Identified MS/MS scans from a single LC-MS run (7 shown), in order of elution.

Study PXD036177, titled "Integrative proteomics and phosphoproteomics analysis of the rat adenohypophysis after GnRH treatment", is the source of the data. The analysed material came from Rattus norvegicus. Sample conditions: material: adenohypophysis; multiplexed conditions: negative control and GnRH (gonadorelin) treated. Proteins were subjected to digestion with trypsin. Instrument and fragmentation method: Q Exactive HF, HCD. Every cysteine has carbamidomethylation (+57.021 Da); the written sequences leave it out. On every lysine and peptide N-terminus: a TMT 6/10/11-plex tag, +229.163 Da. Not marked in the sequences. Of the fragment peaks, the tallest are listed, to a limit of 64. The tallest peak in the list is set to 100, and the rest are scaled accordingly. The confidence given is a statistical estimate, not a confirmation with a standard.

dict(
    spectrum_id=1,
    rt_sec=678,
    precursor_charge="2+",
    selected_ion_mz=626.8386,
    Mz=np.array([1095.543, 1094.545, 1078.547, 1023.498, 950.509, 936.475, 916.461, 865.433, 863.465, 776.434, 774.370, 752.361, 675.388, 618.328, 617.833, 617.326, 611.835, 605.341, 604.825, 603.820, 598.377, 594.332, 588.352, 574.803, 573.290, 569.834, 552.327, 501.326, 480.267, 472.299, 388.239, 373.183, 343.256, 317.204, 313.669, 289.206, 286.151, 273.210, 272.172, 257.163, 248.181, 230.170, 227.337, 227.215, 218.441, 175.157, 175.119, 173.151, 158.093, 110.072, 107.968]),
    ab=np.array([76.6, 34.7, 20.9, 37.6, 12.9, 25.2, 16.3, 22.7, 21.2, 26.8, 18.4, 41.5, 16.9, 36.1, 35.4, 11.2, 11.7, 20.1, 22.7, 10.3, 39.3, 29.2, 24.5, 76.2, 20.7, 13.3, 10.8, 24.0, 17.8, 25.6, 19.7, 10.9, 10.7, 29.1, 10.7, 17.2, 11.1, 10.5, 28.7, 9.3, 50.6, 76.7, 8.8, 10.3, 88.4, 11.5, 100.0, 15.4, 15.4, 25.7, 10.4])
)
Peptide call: SALSSTSSQR
Certainty: high
Calculated monoisotopic mass: 1251.6622 Da
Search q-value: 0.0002
Neutral mass: 1251.663 Da
Order taken from the database: none
Annotation: 158.09 -> y1-NH3; 175.12 -> y1; 230.17 -> tag ion; 286.15 -> y2-NH3; 289.21 -> a1; 317.20 -> b1; 373.18 -> y3-NH3; 388.24 -> b2; 501.33 -> b3; 588.35 -> b4; 617.83 -> precursor-H2O^2+; 618.33 -> precursor-NH3^2+; 675.39 -> b5; 752.36 -> y7; 776.43 -> b6; 863.47 -> b7; 865.43 -> y8; 936.48 -> y9; 950.51 -> b8; 1078.55 -> b9

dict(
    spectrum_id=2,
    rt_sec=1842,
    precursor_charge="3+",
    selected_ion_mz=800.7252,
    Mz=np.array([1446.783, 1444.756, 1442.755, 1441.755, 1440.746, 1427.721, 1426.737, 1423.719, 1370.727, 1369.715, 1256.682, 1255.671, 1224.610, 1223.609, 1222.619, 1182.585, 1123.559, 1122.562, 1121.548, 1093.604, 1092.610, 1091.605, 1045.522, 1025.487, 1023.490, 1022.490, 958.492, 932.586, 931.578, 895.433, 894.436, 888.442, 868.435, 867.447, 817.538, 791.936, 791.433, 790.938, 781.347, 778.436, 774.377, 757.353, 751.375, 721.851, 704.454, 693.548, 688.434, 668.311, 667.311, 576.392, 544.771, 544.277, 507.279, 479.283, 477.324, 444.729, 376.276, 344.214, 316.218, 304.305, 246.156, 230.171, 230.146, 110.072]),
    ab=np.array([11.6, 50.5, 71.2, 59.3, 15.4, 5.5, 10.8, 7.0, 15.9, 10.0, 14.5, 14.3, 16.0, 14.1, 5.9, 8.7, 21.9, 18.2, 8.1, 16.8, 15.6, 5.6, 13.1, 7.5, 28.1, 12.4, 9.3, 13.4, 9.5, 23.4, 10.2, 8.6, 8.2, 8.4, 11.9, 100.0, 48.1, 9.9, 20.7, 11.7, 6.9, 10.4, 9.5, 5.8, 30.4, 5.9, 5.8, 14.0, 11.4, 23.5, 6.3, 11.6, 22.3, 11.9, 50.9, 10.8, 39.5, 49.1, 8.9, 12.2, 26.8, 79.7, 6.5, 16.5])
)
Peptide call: TFDSAHAQMHSAIGQLDDAR
Certainty: fairly high
Calculated monoisotopic mass: 2399.1491 Da
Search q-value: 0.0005
Neutral mass: 2399.154 Da
Order taken from the database: T1-A5, A7-Q8, G14-D18, A19-R20
Annotation: 110.07 -> Imm-H; 230.17 -> tag ion; 246.16 -> y2; 444.73 -> b6^2+; 544.28 -> b8^2+; 721.85 -> b11^2+; 751.38 -> b5; 757.35 -> b12^2+; 774.38 -> y7; 888.44 -> b6; 895.43 -> y17-H2O^2+; 958.49 -> y9; 1045.52 -> y10; 1182.59 -> y11
Further peaks fit a co-eluting peptide: NYCNIQVTK/2 at m/z 799.44, with 376.28 -> y1; 477.32 -> y2; 507.28 -> b2; 576.39 -> y3; 667.31 -> b3; 704.45 -> y4; 781.35 -> b4; 817.54 -> y5; 894.44 -> b5; 931.58 -> y6; 1022.49 -> b6; 1091.61 -> y7

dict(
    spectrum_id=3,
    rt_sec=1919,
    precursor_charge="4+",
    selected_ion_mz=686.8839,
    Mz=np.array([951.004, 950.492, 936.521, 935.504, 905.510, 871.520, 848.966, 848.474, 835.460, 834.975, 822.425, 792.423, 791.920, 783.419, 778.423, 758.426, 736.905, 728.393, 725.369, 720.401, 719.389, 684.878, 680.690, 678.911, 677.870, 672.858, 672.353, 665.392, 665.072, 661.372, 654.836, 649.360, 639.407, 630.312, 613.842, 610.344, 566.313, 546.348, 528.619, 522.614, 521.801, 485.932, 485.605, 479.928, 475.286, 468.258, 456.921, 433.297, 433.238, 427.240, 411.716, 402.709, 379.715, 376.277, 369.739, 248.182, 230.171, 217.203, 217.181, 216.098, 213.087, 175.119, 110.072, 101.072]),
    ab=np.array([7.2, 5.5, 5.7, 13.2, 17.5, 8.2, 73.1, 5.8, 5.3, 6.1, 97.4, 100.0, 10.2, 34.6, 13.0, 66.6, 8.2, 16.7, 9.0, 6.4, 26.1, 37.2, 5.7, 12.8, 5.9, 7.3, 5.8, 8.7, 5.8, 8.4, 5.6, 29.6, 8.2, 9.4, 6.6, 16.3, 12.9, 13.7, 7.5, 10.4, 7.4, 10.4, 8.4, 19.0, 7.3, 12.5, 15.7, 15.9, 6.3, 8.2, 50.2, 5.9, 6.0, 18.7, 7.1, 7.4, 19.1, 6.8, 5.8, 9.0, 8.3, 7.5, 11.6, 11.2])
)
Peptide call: KHCASPSAASQLILPDSM[Oxidation]K
Certainty: high
Calculated monoisotopic mass: 2743.4969 Da
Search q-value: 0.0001
Neutral mass: 2743.506 Da
Order taken from the database: K1-S5, P6-S7, S17-M18
Annotation: 101.07 -> Imm-Q; 110.07 -> Imm-H; 213.09 -> internal-PD; 216.10 -> internal-SQ; 230.17 -> tag ion; 376.28 -> y1; 379.72 -> y5-CH4SO^2+; 402.71 -> y5-H2O^2+; 411.72 -> y5^2+; 433.24 -> b8^3+; 456.92 -> b9^3+; 468.26 -> y6^2+; 485.93 -> b10^3+; 521.80 -> b5^2+; 528.62 -> b11^3+; 546.35 -> y3-CH4SO; 566.31 -> b12^3+; 610.34 -> y3; 613.84 -> b7^2+; 649.36 -> b8^2+; 661.37 -> y4-CH4SO; 684.88 -> b9^2+; 719.39 -> b10-H2O^2+; 725.37 -> y4; 728.39 -> b10^2+; 758.43 -> y5-CH4SO; 783.42 -> b11-H2O^2+; 792.42 -> b11^2+; 822.43 -> y5; 848.97 -> b12^2+; 905.51 -> b13^2+; 935.50 -> y6

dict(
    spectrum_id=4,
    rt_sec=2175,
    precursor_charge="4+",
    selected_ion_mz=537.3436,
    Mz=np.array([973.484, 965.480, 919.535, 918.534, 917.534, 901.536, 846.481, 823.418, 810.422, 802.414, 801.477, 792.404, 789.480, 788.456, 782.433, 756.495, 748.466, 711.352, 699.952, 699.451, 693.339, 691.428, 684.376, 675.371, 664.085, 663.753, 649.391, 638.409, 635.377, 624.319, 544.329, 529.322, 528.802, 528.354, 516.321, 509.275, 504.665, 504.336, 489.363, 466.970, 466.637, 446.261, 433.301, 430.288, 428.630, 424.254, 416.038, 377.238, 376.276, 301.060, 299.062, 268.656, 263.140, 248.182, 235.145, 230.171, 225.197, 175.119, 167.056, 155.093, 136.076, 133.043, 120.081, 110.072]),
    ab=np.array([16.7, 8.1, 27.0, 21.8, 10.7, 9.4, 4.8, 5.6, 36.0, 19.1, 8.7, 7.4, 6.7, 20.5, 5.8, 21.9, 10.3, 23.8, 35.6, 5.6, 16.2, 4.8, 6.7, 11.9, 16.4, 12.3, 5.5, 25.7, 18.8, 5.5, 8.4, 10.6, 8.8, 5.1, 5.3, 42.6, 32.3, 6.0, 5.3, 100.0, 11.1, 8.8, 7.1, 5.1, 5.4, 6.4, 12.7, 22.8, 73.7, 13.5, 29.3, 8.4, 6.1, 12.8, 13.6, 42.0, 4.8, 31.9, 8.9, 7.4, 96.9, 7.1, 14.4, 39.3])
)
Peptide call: KKPLEDLVCK
Certainty: high
Calculated monoisotopic mass: 2145.3367 Da
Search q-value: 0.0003
Neutral mass: 2145.345 Da
Order taken from the database: K1-E5
Annotation: 133.04 -> Imm-C(cam); 230.17 -> tag ion; 268.66 -> y2^2+; 376.28 -> y1; 428.63 -> b5^3+; 466.97 -> b6^3+; 504.67 -> b7^3+; 635.38 -> y3; 699.95 -> b6^2+; 748.47 -> y4; 756.50 -> b7^2+

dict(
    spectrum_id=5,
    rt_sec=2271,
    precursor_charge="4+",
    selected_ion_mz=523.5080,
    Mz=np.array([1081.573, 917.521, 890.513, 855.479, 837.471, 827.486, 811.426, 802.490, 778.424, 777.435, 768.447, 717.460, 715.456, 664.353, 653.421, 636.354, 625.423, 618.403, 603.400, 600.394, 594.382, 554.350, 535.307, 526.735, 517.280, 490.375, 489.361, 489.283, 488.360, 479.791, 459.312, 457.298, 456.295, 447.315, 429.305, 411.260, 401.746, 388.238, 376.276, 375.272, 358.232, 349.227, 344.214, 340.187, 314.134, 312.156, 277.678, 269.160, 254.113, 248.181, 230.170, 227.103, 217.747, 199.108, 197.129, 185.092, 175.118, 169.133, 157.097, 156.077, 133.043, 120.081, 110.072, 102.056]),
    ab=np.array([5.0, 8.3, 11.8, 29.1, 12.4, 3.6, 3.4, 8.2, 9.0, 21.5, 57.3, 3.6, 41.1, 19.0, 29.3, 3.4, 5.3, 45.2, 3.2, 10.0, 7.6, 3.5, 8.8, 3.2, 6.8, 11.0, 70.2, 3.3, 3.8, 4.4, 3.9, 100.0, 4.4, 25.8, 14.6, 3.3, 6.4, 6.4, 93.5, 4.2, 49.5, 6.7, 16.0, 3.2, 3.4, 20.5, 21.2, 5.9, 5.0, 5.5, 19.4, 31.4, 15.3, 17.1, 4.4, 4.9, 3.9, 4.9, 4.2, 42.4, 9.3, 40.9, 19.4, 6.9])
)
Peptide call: ASFENNCEVGCFAK
Certainty: high
Calculated monoisotopic mass: 2089.9967 Da
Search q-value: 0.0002
Neutral mass: 2090.003 Da
Order taken from the database: A1-S2, N5-V9, G10-C11
Annotation: 102.06 -> Imm-E; 120.08 -> Imm-F; 133.04 -> Imm-C(cam); 230.17 -> tag ion; 376.28 -> y1; 388.24 -> b2; 429.31 -> y2-H2O; 447.32 -> y2; 535.31 -> b3; 594.38 -> y3; 636.35 -> a4; 664.35 -> b4; 811.43 -> y5
Further peaks fit a co-eluting peptide: NIPVDSPELK/3 at m/z 523.98, with 457.30 -> b2; 489.36 -> y2; 554.35 -> b3; 618.40 -> y3; 653.42 -> b4; 715.46 -> y4; 768.45 -> b5; 802.49 -> y5; 855.48 -> b6; 917.52 -> y6; 1081.57 -> b8

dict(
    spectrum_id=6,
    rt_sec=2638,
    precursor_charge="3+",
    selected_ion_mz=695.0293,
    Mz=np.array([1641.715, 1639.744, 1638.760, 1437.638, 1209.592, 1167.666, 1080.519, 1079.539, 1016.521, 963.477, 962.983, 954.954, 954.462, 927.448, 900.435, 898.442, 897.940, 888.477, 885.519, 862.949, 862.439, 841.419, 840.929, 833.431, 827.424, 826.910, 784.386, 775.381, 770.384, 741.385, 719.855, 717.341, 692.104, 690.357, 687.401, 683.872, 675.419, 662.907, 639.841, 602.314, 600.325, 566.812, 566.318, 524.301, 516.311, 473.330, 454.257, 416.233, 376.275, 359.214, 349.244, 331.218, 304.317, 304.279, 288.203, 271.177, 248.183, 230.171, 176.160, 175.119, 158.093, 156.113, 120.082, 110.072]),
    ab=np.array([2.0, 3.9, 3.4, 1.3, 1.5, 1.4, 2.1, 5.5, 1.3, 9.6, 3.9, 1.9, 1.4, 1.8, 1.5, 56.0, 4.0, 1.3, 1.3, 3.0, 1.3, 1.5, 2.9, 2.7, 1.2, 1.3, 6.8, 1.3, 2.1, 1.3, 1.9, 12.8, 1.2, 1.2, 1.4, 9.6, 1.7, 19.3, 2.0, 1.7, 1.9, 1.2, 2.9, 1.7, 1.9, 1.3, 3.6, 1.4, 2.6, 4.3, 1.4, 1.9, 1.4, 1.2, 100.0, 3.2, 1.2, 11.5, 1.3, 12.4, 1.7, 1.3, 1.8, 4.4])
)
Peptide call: EGWDGKFCEIDIR
Certainty: high
Calculated monoisotopic mass: 2082.0610 Da
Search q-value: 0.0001
Neutral mass: 2082.066 Da
Order taken from the database: G5-K6, F7-E9
Annotation: 120.08 -> Imm-F; 158.09 -> y1-NH3; 175.12 -> y1; 230.17 -> tag ion; 271.18 -> y2-NH3; 288.20 -> y2; 331.22 -> a1; 359.21 -> b1; 416.23 -> b2; 516.31 -> y4; 566.32 -> b6^2+; 602.31 -> b3; 683.87 -> y9^2+; 717.34 -> b4; 741.39 -> y10^2+; 775.38 -> b9-H2O^2+; 784.39 -> b9^2+; 840.93 -> b10^2+; 898.44 -> b11^2+

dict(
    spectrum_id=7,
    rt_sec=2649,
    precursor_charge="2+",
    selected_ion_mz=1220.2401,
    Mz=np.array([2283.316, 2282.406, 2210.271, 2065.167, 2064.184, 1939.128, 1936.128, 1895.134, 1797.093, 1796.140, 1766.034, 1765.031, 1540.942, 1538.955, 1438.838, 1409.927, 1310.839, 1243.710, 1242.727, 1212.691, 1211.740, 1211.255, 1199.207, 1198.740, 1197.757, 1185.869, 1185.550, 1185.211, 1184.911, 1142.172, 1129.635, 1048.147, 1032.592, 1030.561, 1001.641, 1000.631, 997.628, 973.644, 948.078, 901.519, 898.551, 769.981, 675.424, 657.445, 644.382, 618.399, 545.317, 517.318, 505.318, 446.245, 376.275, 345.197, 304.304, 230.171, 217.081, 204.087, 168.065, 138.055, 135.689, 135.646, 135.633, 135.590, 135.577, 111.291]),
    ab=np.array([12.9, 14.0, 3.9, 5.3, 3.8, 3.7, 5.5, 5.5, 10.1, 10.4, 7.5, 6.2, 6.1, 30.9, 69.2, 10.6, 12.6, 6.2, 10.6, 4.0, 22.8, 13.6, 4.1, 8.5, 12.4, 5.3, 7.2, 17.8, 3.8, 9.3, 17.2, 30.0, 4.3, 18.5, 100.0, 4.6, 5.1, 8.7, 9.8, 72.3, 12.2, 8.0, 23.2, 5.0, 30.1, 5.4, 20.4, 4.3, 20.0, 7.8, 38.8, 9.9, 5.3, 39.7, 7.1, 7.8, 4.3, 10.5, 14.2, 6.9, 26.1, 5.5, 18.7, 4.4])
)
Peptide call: DTVVKPVIVEPEGIEK
Certainty: high
Calculated monoisotopic mass: 2438.4605 Da
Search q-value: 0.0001
Neutral mass: 2438.466 Da
Order taken from the database: P6-V7, P11-E12
Annotation: 230.17 -> tag ion; 345.20 -> b1; 376.28 -> y1; 446.25 -> b2; 505.32 -> y2; 517.32 -> a3; 545.32 -> b3; 618.40 -> y3; 644.38 -> b4; 657.45 -> internal-TVVK; 675.42 -> y4; 769.98 -> b10^2+; 898.55 -> y12^2+; 901.52 -> y6; 948.08 -> y13^2+; 973.64 -> a5; 997.63 -> y14^2+; 1001.64 -> b5; 1030.56 -> y7; 1032.59 -> b15^2+; 1048.15 -> y15^2+; 1129.64 -> y8; 1197.76 -> b7; 1211.26 -> precursor-H2O^2+; 1211.74 -> precursor-NH3^2+; 1242.73 -> y9; 1310.84 -> b8; 1409.93 -> b9; 1438.84 -> y11; 1538.96 -> b10; 1765.03 -> b12; 1766.03 -> b12 iso1; 1895.13 -> y13; 2064.18 -> b15